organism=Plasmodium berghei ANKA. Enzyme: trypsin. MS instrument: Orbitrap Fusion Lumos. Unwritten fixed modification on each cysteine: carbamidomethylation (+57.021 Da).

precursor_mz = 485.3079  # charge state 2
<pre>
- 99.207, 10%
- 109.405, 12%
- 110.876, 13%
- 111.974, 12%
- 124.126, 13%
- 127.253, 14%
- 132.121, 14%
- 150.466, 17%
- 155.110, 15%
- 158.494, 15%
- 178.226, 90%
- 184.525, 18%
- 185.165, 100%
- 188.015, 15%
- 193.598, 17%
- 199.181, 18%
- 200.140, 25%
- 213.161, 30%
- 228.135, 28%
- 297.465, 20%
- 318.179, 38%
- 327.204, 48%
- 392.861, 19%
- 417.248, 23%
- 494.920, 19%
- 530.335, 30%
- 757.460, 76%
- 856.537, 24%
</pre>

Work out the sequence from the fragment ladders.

Taking the precursor at m/z 485.3079 with its charge of 2+, we get a neutral mass of 968.601 Da.

y series from the C-terminal end, starting value H2O + H+ (19.018):
y? 318.179: +299.161 = a gap consistent with L/I + W
y? 417.248: +99.069 = V
y? 530.335: +113.087 = L/I
y? 757.460: +227.125 = a gap consistent with A + R, or L/I + N, or Q + V
y? 856.537: +99.077 = V
Last y ion to MH+: 113.07 = L/I

b series, read from the N-terminus, starting from a proton (1.007):
b2 213.161: +212.154 = a gap consistent with L/I + V
b3 327.204: +114.043 = N

From b 327.204, y 530.335 and the neutral mass: 113.08 = L/I

Reading, N- to C-terminus: LVNLLV(299.161 Da) (unresolved stretches are given as masses). Each L may be isoleucine.

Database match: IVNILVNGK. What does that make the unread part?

Gap 299.161 -> NGK (299.159)
Total: 968.602 Da calculated, 968.601 Da from the precursor.

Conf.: near certain, 99%
Matched peaks:
mz,ion
185.165,a2
200.140,NI-CO internal
213.161,b2
228.135,NI internal
318.179,y3
327.204,b3
417.248,y4
530.335,y5
757.460,y7
856.537,y8